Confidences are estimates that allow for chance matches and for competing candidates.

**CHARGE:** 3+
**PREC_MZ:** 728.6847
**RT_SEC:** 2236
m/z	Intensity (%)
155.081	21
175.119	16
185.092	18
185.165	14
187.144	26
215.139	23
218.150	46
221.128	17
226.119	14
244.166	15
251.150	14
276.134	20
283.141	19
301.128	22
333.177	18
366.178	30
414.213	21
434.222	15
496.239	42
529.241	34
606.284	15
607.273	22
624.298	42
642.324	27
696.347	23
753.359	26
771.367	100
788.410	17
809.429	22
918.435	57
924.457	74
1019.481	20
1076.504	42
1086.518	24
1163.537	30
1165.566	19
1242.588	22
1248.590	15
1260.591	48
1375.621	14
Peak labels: 218.150 (y2) | 333.177 (y3) | 496.239 (y4) | 624.298 (y5) | 771.367 (y6) | 918.435 (y7) | 1019.481 (y8) | 1076.504 (y9) | 1163.537 (y10) | 1260.591 (y11) | 1375.621 (y12) | 155.081 (b2) | 283.141 (b3) | 696.347 (b6) | 809.429 (b7) | 924.457 (b8) | 1165.566 (b11) | 606.284 (y5-H2O) | 607.273 (y5-NH3) | 753.359 (y6-H2O) | 1242.588 (y11-H2O) | 1248.590 (b12-H2O) | 185.092 (int PS) | 226.119 (int PQ) | 251.150 (int HL) | 276.134 (int FQ) | 301.128 (int YH) | 366.178 (int HLD) | 414.213 (int LYH) | 529.241 (int YHLD)
Best candidate: GPQLYHLDPSGTFFQYDAK, 99%
Molecular formula: C102H142N24O30; Explained intensity: 82%; Bond coverage: 14 of 18; Residues the ladder does not order: G1-P2, L4-H6, A18-K19

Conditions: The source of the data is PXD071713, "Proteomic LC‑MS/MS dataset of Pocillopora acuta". The sample analysed here came from Pocillopora acuta. The sample: material: whole larvae (pool of 10); time: stage 4 settler. enzyme=trypsin. Mass spectrometer Q Exactive HF, fragmentation HCD.